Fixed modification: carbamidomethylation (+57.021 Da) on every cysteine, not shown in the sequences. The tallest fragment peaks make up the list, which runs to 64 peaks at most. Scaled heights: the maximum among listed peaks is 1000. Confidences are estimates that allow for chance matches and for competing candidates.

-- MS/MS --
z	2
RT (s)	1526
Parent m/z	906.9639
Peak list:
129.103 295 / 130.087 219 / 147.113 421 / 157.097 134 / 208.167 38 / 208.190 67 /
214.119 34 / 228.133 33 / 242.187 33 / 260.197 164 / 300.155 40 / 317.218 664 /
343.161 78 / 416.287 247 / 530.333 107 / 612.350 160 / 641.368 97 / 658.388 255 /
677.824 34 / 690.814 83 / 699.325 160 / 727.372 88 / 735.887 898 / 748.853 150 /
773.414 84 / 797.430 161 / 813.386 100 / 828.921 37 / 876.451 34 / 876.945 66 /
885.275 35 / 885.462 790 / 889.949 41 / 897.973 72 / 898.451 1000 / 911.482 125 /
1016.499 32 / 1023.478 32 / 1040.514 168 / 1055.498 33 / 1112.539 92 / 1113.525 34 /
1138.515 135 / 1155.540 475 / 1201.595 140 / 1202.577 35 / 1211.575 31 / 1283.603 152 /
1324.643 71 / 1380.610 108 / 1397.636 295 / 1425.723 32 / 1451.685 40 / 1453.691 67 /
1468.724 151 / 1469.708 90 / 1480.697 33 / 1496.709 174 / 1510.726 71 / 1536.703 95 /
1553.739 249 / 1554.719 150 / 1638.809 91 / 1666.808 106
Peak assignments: 129.103 a1; 130.087 y1-NH3; 147.113 y1; 157.097 b1; 214.119 NV internal; 228.133 b2; 242.187 y2-H2O; 260.197 y2; 300.155 ADL internal; 317.218 y3; 343.161 b3; 416.287 y4; 530.333 y5; 612.350 b5; 641.368 y6-NH3; 658.388 y6; 690.814 b12-NH3^2; 699.325 b12^2; 727.372 y13-NH3^2; 735.887 y13^2; 748.853 b13^2; 773.414 y7; 797.430 b7; 828.921 y15^2; 898.451 precursor-NH3^2; 911.482 b8; 1016.499 y9; 1023.478 b9-NH3; 1040.514 b9; 1138.515 b10-NH3; 1155.540 b10; 1201.595 y11; 1283.603 b11; 1380.610 b12-NH3; 1397.636 b12; 1468.724 a13; 1496.709 b13; 1536.703 b14-NH3; 1553.739 b14; 1638.809 y15-H2O; 1666.808 b15
Peptide candidates:
  [Carbamyl]-LADLRGQNEDQNVGIK - 0.80
Neutral mass: 1811.913 Da

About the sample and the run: Digestion: trypsin. The fragmentation method was HCD, and the measurements were made on Q Exactive.